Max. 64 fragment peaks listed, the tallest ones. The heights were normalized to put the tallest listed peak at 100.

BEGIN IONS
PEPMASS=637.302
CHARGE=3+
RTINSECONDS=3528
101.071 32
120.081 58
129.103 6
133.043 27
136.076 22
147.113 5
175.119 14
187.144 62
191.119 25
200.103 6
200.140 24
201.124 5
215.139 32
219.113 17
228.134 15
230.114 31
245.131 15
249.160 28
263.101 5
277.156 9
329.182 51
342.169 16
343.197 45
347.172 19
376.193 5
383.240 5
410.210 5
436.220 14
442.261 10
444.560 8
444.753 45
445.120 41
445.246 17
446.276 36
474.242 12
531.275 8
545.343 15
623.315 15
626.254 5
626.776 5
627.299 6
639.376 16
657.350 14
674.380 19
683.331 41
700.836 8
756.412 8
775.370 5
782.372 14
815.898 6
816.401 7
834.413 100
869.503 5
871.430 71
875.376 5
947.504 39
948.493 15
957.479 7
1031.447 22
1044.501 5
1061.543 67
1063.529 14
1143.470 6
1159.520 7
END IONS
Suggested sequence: FAQYLQQC[Carbamidomethyl]PFEDHVK (0.99)
Mods: carbamidomethylation on C8
Calculated mass: 1908.8829 Da
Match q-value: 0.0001
Protein's organism: Homo sapiens
Termini: one end was not made by the enzyme
Order not fixed by the main ion series: F1-A2, Q7-C8, P9-D12, H13-V14
Fragment assignments:
  101.07 imm. Q
  120.08 imm. F
  129.10 y1-H2O
  133.04 imm. C(cam)
  136.08 imm. Y
  147.11 y1
  191.12 a2
  219.11 b2
  347.17 b3
  383.24 y3
  436.22 y7++
  623.32 b5
  626.25 int. PFEDH
  700.84 y11++
  782.37 y12++
  871.43 y7
  1159.52 y9

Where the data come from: This one is from Homo sapiens. Global proteomics of tracheal aspirate and plasma from intubated extremely premature infants with lung injury, to find the composition and origin of lung fluid proteins and candidate biomarkers of later respiratory outcome. This deposit contains tracheal aspirate and plasma runs from different infants. Sample conditions: material: tracheal aspirate; clinical group: intubated premature infant with lung injury. Enzyme used for proteolysis: trypsin. Recorded with HCD fragmentation (instrument: Q Exactive).